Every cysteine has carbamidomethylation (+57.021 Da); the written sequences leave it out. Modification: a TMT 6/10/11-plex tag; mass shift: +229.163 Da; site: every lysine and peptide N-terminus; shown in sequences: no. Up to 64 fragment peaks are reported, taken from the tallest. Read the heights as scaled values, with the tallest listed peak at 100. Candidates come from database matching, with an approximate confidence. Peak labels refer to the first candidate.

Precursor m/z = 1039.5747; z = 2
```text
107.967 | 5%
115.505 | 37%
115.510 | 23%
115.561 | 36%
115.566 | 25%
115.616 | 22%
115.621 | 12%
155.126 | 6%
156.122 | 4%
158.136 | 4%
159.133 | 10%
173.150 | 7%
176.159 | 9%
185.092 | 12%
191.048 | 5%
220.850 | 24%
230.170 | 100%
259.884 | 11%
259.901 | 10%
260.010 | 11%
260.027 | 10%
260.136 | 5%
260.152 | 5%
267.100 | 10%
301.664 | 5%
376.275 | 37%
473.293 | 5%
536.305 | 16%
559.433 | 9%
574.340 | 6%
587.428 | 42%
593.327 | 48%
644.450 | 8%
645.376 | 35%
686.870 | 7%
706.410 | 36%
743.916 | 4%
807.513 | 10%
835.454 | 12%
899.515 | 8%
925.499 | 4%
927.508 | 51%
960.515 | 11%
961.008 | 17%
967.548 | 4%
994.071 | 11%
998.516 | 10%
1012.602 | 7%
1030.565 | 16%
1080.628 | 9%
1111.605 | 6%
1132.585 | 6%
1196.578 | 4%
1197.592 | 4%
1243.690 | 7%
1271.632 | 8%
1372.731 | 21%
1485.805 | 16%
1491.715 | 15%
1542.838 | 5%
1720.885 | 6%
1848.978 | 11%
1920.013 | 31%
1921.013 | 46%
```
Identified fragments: y1 +K 376.28; y2 +C 536.31; y3 +G 593.33; y4 +L 706.41; y5 +E 835.45; y6 +Y 998.52; y7 +L 1111.61; y8 +C 1271.63; y10 +GY 1491.72; b1 +K 587.43; b2 +G 644.45; b3 +Y 807.51; b4 +C 967.55; b5 +L 1080.63; b6 +Y 1243.69; b7 +E 1372.73; b7^2 686.87; b8 +L 1485.81; b9 +G 1542.84; a1 559.43; precursor-H2O^2 1030.57; whole tag 230.17
Peptide: KGYCLYELGCK
Confidence: confident, 99%
Calculated mass: 2077.1309 Da | Precursor error: +1.9 ppm | Share of listed intensity explained: 43% | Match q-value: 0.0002 | Protein match: cytochrome-c3 hydrogenase (DQK91_07030, A0A6P1ZIM3) | Neutral mass: 2077.135 Da | Order not shown by the fragments: none

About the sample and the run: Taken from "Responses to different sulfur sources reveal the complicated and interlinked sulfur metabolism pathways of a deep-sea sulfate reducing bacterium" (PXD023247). The sample derives from Oceanidesulfovibrio marinus. The sample: run type: fraction series; strain: CS1; material: cells. Proteins were proteolysed with trypsin. Spectra were recorded on Q Exactive Plus using HCD fragmentation.